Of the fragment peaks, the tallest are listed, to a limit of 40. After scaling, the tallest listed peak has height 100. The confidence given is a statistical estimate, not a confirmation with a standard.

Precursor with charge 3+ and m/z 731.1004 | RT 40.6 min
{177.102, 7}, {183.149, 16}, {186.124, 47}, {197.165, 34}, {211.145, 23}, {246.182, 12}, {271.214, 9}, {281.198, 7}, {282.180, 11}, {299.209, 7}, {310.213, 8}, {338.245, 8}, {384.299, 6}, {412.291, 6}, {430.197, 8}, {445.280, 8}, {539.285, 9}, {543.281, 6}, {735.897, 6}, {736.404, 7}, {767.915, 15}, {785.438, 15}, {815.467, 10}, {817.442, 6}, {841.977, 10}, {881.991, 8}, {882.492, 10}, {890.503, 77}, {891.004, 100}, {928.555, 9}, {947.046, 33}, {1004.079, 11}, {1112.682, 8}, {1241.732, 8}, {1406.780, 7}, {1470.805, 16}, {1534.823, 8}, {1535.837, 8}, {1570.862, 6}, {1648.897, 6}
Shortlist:
1) [+57.0215]-KLLPLVNDEALIRDVAQVK (confidence 85%)
Modifications: carbamidomethylation on the N-terminus
Monoisotopic mass: 2190.2736 Da
Matched intensity: 79%
Neutral mass: 2190.279 Da
Residues the ladder does not order: N7-D8, A10-L11, R13-V15, A16-Q17, V18-K19
Peak labels:
891.004	y16²⁺ M+1
890.503	y16²⁺
186.124	b1
947.046	y17²⁺
211.145	internal LP
183.149	internal LP-CO
1470.805	y13
785.438	y14²⁺
246.182	y2
282.180	b2-NH3
815.467	y7
841.977	y15²⁺
882.492	y16-NH3²⁺ M+1
928.555	y8
271.214	a2
539.285	internal PLVND
1241.732	y11
881.991	y16-NH3²⁺
445.280	y4
310.213	internal PLV
1112.682	y10
299.209	b2
281.198	b2-H2O
736.404	y13²⁺ M+1
384.299	a3
735.897	y13²⁺
412.291	b3

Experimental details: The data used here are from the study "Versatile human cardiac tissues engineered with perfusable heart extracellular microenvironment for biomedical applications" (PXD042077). Sampled organism(s): Sus scrofa domesticus. Proteins were proteolysed with trypsin. Spectra were acquired by HCD fragmentation; the instrument was Q Exactive HF.